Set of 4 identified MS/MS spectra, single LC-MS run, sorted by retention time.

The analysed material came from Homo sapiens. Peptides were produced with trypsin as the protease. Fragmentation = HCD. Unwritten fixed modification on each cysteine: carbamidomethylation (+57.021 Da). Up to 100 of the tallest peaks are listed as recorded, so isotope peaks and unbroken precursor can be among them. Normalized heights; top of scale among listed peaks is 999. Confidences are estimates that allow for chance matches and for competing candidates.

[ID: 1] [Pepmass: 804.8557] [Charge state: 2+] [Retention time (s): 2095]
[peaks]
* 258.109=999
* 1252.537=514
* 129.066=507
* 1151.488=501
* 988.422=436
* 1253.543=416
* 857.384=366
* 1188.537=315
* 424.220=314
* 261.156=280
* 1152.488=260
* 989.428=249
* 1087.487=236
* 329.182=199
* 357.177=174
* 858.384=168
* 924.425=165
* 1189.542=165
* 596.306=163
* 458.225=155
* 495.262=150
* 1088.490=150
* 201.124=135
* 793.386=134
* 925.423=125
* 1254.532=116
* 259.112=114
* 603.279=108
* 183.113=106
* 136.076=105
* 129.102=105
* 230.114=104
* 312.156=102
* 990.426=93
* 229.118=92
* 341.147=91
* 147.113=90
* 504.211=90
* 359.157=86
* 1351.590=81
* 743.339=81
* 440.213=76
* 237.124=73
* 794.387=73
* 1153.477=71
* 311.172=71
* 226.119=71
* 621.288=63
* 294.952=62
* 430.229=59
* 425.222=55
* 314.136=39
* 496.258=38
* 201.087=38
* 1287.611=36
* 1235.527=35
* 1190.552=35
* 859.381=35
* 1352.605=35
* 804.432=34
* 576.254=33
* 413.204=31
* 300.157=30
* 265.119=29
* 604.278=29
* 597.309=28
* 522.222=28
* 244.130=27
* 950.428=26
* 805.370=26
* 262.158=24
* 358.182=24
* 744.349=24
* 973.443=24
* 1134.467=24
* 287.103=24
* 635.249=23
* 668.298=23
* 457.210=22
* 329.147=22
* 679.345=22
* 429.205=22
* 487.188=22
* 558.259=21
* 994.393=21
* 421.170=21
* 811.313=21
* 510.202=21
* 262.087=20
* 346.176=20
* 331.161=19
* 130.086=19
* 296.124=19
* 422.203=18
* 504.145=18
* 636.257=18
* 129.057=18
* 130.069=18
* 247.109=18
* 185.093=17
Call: GAEVTYMNM[Oxidation]TAYNK
Certainty: 99%
Could also be: none in contention
Chemical formula: C68H105N17O24S2; Protein: Inactive phospholipase D5 (PLD5, Q8N7P1)
Peak annotations:
b3: 258.109
y10: 1252.537
b2: 129.066
y9: 1151.488
y8: 988.422
y10 13C: 1253.543
y7: 857.384
y10-CH4SO: 1188.537
y3: 424.220
y2: 261.156
y9 13C: 1152.488
y8 13C: 989.428
y9-CH4SO: 1087.487
a4: 329.182
b4: 357.177
y7 13C: 858.384
y8-CH4SO: 924.425
y10-CH4SO 13C: 1189.542
y5: 596.306
b5: 458.225
y4: 495.262
y9-CH4SO 13C: 1088.490
int VT: 201.124
y7-CH4SO: 793.386
y8-CH4SO 13C: 925.423
b3 13C: 259.112
b6-H2O: 603.279
int VT-H2O: 183.113
immonium Y: 136.076
y1-H2O: 129.102
a3: 230.114
y8 13C2: 990.426
int EV: 229.118
y1: 147.113
y6: 743.339
b5-H2O: 440.213
int TY-CO: 237.124
y7-CH4SO 13C: 794.387
b6: 621.288
a5: 430.229
y3 13C: 425.222
int AE: 201.087
y11-CH4SO: 1287.611
y10-CH4SO 13C2: 1190.552
y7 13C2: 859.381
int AEV: 300.157
int TY: 265.119
b6-H2O 13C: 604.278
y5 13C: 597.309
y2-NH3: 244.130
y2 13C: 262.158
b4 13C: 358.182
y6 13C: 744.349
y9-NH3: 1134.467
y6-CH4SO: 679.345
int TYMN: 510.202
int NM[Oxidation]: 262.087
y1-NH3: 130.086
b2 13C: 130.069
int TY-H2O: 247.109

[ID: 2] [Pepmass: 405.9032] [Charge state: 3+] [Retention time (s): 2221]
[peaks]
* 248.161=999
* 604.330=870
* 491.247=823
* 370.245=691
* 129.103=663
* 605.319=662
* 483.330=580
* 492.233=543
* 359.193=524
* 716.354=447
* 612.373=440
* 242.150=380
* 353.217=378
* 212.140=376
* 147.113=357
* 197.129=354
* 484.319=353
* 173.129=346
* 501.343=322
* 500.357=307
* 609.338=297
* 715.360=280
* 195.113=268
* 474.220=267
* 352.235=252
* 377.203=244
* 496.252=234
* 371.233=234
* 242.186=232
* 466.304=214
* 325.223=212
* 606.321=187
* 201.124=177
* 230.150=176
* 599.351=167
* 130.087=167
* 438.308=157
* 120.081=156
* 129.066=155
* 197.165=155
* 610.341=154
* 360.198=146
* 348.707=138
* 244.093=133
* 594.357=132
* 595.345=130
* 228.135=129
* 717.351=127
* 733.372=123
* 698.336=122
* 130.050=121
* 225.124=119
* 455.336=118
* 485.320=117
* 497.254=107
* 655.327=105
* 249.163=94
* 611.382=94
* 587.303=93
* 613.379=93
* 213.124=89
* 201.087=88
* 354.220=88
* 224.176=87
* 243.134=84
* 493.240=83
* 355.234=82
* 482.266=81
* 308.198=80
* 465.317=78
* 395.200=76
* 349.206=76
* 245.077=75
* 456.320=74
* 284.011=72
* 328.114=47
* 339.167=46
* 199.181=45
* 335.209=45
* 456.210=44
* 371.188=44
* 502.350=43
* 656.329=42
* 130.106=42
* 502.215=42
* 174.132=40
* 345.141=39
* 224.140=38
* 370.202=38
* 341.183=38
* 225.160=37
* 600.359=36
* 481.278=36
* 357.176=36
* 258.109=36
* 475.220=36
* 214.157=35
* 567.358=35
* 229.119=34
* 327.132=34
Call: KLQLQ[Deamidated]LNETK
Certainty: 98%
Could also be: none in contention
Chemical formula: C53H94N14O18; Protein: Inactive phospholipase D5 (PLD5, Q8N7P1)
Peak annotations:
y2: 248.161
y5: 604.330
y4: 491.247
b3: 370.245
y1-H2O: 129.103
b4: 483.330
y3-H2O: 359.193
y6-NH3: 716.354
b5: 612.373
int LQ: 242.150
b3-NH3: 353.217
y1: 147.113
y6-H2O: 715.360
y4-NH3: 474.220
b3-H2O: 352.235
y3: 377.203
b2: 242.186
b4-NH3: 466.304
y2-H2O: 230.150
y1-NH3: 130.087
y3-H2O 13C: 360.198
int NE: 244.093
b5-H2O: 594.357
b5-NH3: 595.345
int LN: 228.135
y6-NH3 13C: 717.351
y6: 733.372
a4: 455.336
y2 13C: 249.163
y5-NH3: 587.303
b5 13C: 613.379
b3-NH3 13C: 354.220
b2-H2O: 224.176
int LQ[Deamidated]: 243.134
int LQL: 355.234
b4-H2O: 465.317
y1-H2O 13C: 130.106
int NET: 345.141
b2-NH3: 225.160
int Q[Deamidated]LN: 357.176
y4-NH3 13C: 475.220
int LQ-CO: 214.157
int NET-H2O: 327.132

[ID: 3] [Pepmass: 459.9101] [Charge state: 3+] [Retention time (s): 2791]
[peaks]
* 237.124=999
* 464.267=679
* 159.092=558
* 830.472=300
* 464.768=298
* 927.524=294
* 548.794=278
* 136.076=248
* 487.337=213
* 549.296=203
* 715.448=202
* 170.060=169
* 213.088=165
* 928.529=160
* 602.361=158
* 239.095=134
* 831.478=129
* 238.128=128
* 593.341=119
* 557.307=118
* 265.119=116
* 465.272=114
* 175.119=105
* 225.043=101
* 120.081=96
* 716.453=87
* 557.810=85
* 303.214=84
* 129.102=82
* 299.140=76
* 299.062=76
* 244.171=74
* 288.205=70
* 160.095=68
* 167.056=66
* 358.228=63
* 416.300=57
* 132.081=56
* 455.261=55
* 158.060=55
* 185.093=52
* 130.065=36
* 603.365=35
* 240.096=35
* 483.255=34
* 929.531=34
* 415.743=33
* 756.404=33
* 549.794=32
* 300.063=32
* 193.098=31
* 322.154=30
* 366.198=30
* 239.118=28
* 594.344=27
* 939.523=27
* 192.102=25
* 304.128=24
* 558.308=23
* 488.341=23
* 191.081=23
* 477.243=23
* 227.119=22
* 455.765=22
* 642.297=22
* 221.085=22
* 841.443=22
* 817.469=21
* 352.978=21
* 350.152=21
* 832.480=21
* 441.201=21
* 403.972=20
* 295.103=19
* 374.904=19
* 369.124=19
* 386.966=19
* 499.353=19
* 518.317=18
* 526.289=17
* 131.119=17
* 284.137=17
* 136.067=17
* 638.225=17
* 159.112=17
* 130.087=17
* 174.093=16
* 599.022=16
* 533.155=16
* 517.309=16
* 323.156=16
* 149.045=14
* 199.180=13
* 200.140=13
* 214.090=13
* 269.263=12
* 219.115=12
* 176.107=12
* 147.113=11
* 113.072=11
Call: TYWPDLDAKIR
Certainty: 99%
Could also be: none in contention
Chemical formula: C64H96N16O18; Protein: Inactive phospholipase D5 (PLD5, Q8N7P1)
Peak annotations:
a2: 237.124
y8++: 464.267
immonium W: 159.092
y7: 830.472
y8++ 13C: 464.768
y8: 927.524
y9-NH3++: 548.794
immonium Y: 136.076
y4: 487.337
y9-NH3++ 13C: 549.296
y6: 715.448
int PD: 213.088
y8 13C: 928.529
y5: 602.361
y7 13C: 831.478
a2 13C: 238.128
y9++: 557.307
b2: 265.119
y8++ 13C2: 465.272
y1: 175.119
y6 13C: 716.453
y9++ 13C: 557.810
y4++: 244.171
y2: 288.205
immonium W 13C: 160.095
y6++: 358.228
y3: 416.300
y8-H2O++: 455.261
int PD-CO: 185.093
y5 13C: 603.365
y8 13C2: 929.531
y7++: 415.743
y9-NH3++ 13C2: 549.794
int YW-CO: 322.154
y9++ 13C2: 558.308
y4 13C: 488.341
y8-H2O++ 13C: 455.765
int YW: 350.152
y7 13C2: 832.480
int PDLD: 441.201
y3-NH3++: 200.140
int PD 13C: 214.090

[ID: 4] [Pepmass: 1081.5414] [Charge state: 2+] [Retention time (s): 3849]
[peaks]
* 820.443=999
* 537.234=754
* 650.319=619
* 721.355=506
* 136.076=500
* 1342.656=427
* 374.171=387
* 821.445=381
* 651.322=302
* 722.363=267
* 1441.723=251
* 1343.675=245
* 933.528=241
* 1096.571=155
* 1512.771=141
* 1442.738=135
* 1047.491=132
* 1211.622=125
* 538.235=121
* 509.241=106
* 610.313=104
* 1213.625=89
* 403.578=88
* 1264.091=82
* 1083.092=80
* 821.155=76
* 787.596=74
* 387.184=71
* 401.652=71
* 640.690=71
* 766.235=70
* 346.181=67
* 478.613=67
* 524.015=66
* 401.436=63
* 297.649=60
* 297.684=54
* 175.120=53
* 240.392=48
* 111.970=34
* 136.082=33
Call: [Gln->pyro-Glu]-QYVYIAVMDYLPISSTSTK
Certainty: 99%
Could also be: none in contention
Chemical formula: C100H152N20O31S; Protein: Inactive phospholipase D5 (PLD5, Q8N7P1)
Peak annotations:
y8: 820.443
b4: 537.234
b5: 650.319
b6: 721.355
immonium Y: 136.076
b11: 1342.656
b3: 374.171
y8 13C: 821.445
b5 13C: 651.322
b6 13C: 722.363
y13: 1441.723
y9: 933.528
y10: 1096.571
y14: 1512.771
y13 13C: 1442.738
y11: 1211.622
b4 13C: 538.235
a4: 509.241
y6: 610.313
a3: 346.181